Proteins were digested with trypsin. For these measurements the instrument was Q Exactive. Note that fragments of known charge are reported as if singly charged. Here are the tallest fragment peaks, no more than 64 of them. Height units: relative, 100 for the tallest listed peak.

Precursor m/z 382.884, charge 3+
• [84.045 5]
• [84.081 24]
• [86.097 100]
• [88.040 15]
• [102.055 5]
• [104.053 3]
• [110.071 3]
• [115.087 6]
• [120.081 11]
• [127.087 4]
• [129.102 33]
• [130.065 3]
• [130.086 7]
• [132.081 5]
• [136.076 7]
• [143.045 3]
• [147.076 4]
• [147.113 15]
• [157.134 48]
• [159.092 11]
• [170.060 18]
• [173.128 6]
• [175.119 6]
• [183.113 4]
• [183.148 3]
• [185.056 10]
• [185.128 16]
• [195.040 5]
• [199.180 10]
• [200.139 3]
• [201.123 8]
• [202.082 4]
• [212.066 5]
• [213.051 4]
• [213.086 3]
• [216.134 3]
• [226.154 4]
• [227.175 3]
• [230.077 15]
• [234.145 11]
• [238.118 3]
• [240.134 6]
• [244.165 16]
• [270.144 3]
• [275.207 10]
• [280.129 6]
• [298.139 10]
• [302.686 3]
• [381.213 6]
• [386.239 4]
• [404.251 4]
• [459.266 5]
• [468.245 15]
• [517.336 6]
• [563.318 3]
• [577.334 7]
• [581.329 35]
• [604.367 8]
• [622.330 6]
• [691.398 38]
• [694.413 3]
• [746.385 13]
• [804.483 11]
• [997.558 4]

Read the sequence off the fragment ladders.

At charge 3+, a precursor m/z of 382.884 gives a neutral mass of 1145.630 Da.

We read the y series from the C-terminus, starting from water plus a proton (19.018):
y1 147.113: +128.095 = K
y2 275.207: +128.094 = K
y3 404.251: +129.044 = E
y4 517.336: +113.085 = L/I
y5 604.367: +87.031 = S
y6 691.398: +87.031 = S
y7 804.483: +113.085 = L/I
From: last y ion; to: whole peptide (MH+); difference: 342.15 = a gap of unknown composition

Combined: [342.15 Da]LSSLEKK. These steps give only the mass of each gap. Any L could be I.

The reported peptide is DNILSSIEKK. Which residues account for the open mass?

DNI accounts for the 342.15 gap (calc. 342.154).
The peptide's calculated mass is 1145.629 Da.

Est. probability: 99%
Peak assignments: 84.045 = imm E-H2O; 84.081 = imm K-NH3; 86.097 = imm L/I; 88.040 = a1; 102.055 = imm E; 129.102 = y1-H2O; 130.086 = y1-NH3; 147.113 = y1; 202.082 = a2; 212.066 = b2-H2O; 213.051 = b2-NH3; 230.077 = b2; 275.207 = y2; 302.686 = y5²⁺; 386.239 = y3-H2O; 404.251 = y3; 517.336 = y4; 604.367 = y5; 691.398 = y6; 804.483 = y7